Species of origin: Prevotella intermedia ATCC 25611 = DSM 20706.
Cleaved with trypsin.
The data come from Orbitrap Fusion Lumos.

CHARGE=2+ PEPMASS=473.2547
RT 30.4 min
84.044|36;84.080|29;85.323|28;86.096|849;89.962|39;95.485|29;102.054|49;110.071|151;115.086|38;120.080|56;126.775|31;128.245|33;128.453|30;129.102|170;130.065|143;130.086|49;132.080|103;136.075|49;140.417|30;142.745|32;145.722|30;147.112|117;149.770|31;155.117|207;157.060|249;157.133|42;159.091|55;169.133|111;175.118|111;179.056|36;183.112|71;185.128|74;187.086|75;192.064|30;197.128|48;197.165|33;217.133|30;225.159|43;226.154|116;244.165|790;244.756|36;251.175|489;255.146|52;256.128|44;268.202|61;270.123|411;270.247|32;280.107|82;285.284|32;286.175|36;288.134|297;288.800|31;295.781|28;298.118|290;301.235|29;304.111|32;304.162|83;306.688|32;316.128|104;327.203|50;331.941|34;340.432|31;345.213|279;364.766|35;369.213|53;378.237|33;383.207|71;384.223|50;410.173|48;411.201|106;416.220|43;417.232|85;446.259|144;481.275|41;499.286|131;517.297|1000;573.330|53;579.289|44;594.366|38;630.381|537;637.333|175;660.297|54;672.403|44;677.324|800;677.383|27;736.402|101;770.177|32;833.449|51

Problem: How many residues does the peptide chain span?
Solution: Residues: 8.

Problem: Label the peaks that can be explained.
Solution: {"147.11": "y1", "244.17": "y2", "345.21": "y3", "446.26": "y4", "517.30": "y5", "630.38": "y6", "316.13": "b2", "129.10": "y1-H2O", "130.09": "y1-NH3", "226.15": "y2-H2O", "327.20": "y3-H2O", "499.29": "y5-H2O", "306.69": "y6-H2O++", "298.12": "b2-H2O", "411.20": "b3-H2O", "102.05": "a1", "288.13": "a2", "157.13": "IA-CO internal", "185.13": "IA internal", "286.18": "IAT internal", "84.04": "imm(E-H2O)", "84.08": "imm(K-NH3)", "86.10": "imm(L/I)", "159.09": "imm(W)"}

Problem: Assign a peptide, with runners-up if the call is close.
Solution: {"EWIATTPK": 0.99}